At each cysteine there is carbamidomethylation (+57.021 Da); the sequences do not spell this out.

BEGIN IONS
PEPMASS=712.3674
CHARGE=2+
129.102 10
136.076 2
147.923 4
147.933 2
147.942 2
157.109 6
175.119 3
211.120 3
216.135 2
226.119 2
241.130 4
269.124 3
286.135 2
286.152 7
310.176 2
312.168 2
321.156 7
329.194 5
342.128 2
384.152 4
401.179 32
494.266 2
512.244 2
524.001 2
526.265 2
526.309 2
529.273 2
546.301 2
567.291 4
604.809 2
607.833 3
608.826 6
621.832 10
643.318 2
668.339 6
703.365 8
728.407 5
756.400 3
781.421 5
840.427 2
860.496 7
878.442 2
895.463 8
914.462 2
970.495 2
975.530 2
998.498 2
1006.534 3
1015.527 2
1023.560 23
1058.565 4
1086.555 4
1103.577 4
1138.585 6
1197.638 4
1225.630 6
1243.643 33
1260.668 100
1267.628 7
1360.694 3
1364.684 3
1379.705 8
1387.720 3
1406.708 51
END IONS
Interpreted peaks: 136.076 [imm(Y)], 269.124 [b2-NH3], 286.152 [b2], 321.156 [y2-NH3], 329.194 [internal-TAR], 384.152 [b3-NH3], 401.179 [b3], 512.244 [b4-NH3], 529.273 [b4], 567.291 [y5], 621.832 [b11++], 643.318 [b5], 668.339 [y6], 703.365 [p-H2O++], 728.407 [a6], 756.400 [b6], 781.421 [y7], 840.427 [b7-NH3], 878.442 [y8-NH3], 895.463 [y8], 914.462 [b8], 998.498 [b9-NH3], 1006.534 [y9-NH3], 1015.527 [b9], 1023.560 [y9], 1058.565 [a10], 1086.555 [b10], 1138.585 [y10], 1225.630 [b11-NH3], 1267.628 [y11]
Candidate peptides:
  REDKNLTGTARY [secure]
Mods: none
Elemental formula: C59H98N20O21
Calculated monoisotopic mass: 1422.7215 Da
Mass error: -0.9 ppm
Matched intensity: 38%
Bond coverage: 11 of 11
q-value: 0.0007
Species: Caenorhabditis elegans
Residues the ladder does not order: none

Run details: The sample material stems from Caenorhabditis elegans. Sample details: strain: syp-4::ha(ie29); gfp::cosa-1(meIs8); genotype: HA-tagged SYP-4, GFP-tagged COSA-1; material: meiotic nuclei from germline; time: young adult (48 hours after L1); medium: peptone-enriched nematode growth medium with E. coli OP50; treatment: bait: anti-HA antibody (SYP-4::HA); extract: anti-HA immunoprecipitation, in-gel digestion. Proteolytic enzyme: chymotrypsin.